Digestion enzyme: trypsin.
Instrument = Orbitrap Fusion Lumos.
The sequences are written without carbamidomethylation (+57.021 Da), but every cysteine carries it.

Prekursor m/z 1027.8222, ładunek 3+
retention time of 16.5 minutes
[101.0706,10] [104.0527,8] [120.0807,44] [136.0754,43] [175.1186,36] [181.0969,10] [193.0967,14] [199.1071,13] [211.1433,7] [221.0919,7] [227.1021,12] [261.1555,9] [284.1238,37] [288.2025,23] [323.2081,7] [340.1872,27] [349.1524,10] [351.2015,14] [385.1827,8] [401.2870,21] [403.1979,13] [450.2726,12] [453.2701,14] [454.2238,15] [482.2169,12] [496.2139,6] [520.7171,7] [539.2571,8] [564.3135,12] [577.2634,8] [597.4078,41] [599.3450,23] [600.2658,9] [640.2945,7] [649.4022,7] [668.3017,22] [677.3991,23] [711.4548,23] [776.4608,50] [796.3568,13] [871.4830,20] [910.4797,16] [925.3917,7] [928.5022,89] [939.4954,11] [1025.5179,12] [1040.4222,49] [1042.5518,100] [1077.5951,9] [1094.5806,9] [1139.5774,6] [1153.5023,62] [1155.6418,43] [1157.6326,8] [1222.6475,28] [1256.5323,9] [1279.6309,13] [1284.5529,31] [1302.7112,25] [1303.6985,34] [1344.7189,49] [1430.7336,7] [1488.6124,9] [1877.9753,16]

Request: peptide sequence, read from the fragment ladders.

Neutral mass 3080.445 Da (precursor m/z 1027.8222, 3+).

y ladder, starting at 19.018 for water plus a proton, read from the C-terminus:
y1 175.1186: +156.1008 = R
y2 288.2025: +113.0839 = L/I
y3 401.2870: +113.0845 = L/I
y5 597.4078: +196.1208 = a gap that fits P + V (order open)
y6 711.4548: +114.0470 = N
y7 871.4830: +160.0282 = C(+57.02)
y8 928.5022: +57.0192 = G
y9 1042.5518: +114.0496 = N
y10 1155.6418: +113.0900 = L/I
y11 1302.7112: +147.0694 = F
What remains between the final y ion and the whole peptide (MH+)? 1778.74 = residues left unassigned

The b series is read from the N-terminus and starts from a proton (1.007):
b? 482.2169: +481.2096 = residues left unassigned
b? 668.3017: +186.0848 = W
b? 796.3568: +128.0551 = Q
b? 925.3917: +129.0349 = E
b? 1040.4222: +115.0305 = D
b? 1153.5023: +113.0801 = L/I
b? 1284.5529: +131.0506 = M

Joining the ladders at b 1284.5529 and y 1302.7112: 495.20 = residues left unassigned

That gives {481.2096}WQEDLM{495.20}FLNGCN{196.1208}LLR; these steps do not settle the rest. L = Leu or Ile.

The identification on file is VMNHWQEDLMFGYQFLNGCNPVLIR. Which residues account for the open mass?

- VMNH: calculated 481.211, observed 481.2096
- FGYQ: calculated 495.212, observed 495.20
- PV: calculated 196.121, observed 196.1208
Whole peptide: calculated 3080.446 Da, measured 3080.445.

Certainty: secure, 99%
Peak identities:
y9	1042.5518
y8	928.5022
b9	1153.5023
b8	1040.4222
F immonium	120.0807
Y immonium	136.0754
y10	1155.6418
y5	597.4078
y1	175.1186
b10	1284.5529
y11	1302.7112
y2	288.2025
y6	711.4548
b5	668.3017
y3	401.2870
y7	871.4830
a4	454.2238
int GY-CO	193.0967
b6	796.3568
b4	482.2169
y9-NH3	1025.5179
int GYQ	349.1524
Q immonium	101.0706
b12	1488.6124
b9++	577.2634
M immonium	104.0527
y12	1430.7336
int GY	221.0919
b8++	520.7171
b7	925.3917